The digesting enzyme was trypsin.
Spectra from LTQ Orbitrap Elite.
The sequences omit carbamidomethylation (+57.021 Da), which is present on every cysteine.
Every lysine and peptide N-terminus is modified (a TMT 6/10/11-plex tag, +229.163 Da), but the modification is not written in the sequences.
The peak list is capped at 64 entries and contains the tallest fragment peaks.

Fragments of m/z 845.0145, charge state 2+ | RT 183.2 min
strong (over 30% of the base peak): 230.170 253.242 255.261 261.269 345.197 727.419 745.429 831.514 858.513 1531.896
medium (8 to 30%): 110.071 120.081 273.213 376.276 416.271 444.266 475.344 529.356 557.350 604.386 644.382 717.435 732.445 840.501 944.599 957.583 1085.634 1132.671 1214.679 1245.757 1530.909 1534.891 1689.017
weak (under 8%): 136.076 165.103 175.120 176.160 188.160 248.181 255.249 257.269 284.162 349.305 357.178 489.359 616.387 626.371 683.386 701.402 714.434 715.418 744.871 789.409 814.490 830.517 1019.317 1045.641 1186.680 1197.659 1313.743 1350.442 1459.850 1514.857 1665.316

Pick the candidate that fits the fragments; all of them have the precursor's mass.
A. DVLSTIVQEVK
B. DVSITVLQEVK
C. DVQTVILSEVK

It is A, DVLSTIVQEVK.

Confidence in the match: 99%
Fragment assignments:
ion	m/z
whole tag	230.170
b1	345.197
int VQE	357.178
y1	376.276
a2	416.271
b2	444.266
y2	475.344
a3	529.356
b3	557.350
y3	604.386
a4	616.387
b4-H2O	626.371
b4	644.382
y4-H2O	714.434
y4-NH3	715.418
a5	717.435
b5-H2O	727.419
y4	732.445
b5	745.429
y5-NH3	814.490
a6	830.517
y5	831.514
b6-H2O	840.501
b6	858.513
y6	944.599
b7	957.583
y7	1045.641
b8	1085.634
y8	1132.671
a9	1186.680
b9-NH3	1197.659
b9	1214.679
y9	1245.757
b10	1313.743
p	1689.017